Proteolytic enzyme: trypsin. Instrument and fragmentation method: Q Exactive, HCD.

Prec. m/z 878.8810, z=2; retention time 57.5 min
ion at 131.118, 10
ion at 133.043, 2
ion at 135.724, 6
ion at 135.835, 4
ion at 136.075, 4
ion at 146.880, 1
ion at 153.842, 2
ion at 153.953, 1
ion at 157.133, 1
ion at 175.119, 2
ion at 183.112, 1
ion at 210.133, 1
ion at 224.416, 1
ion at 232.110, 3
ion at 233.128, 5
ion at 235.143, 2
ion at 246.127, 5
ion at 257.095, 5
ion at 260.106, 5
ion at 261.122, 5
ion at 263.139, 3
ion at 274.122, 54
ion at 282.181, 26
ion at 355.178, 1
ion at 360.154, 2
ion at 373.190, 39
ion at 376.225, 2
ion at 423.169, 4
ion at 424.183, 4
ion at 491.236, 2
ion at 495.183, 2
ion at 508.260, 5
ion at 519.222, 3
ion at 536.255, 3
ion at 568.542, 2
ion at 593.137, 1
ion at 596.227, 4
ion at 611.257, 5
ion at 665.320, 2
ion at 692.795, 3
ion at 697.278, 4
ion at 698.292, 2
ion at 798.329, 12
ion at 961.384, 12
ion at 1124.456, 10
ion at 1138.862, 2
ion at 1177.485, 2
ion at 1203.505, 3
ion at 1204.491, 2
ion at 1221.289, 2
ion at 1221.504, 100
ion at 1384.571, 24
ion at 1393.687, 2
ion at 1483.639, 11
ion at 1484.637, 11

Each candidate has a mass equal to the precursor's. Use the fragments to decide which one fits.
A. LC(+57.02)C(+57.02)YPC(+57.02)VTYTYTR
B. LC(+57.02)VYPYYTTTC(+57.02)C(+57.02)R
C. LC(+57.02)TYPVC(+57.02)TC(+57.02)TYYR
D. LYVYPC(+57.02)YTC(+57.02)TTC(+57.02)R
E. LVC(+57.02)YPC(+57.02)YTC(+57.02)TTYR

Option: B; peptide: LC(+57.02)VYPYYTTTC(+57.02)C(+57.02)R. Series b and y, matched ions: 3 for A, 15 for B, 3 for C, 5 for D and 8 for E.

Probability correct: 99%
Interpreted peaks: 175.119 [y1], 495.183 [y3], 596.227 [y4], 697.278 [y5], 798.329 [y6], 961.384 [y7], 1124.456 [y8], 1221.504 [y9], 611.257 [y9^2], 1384.571 [y10], 692.795 [y10^2], 1483.639 [y11], 274.122 [b2], 373.190 [b3], 536.255 [b4], 1203.505 [y9-18], 1204.491 [y9-17], 355.178 [b3-18], 246.127 [a2], 508.260 [a4], 232.110 [internal C(+57.02)V-28], 233.128 [internal YP-28], 235.143 [internal VY-28], 260.106 [internal C(+57.02)V], 261.122 [internal YP], 263.139 [internal VY], 423.169 [internal C(+57.02)VY], 133.043 [imm C(cam)], 136.075 [imm Y], 1484.637 [y11 M+1]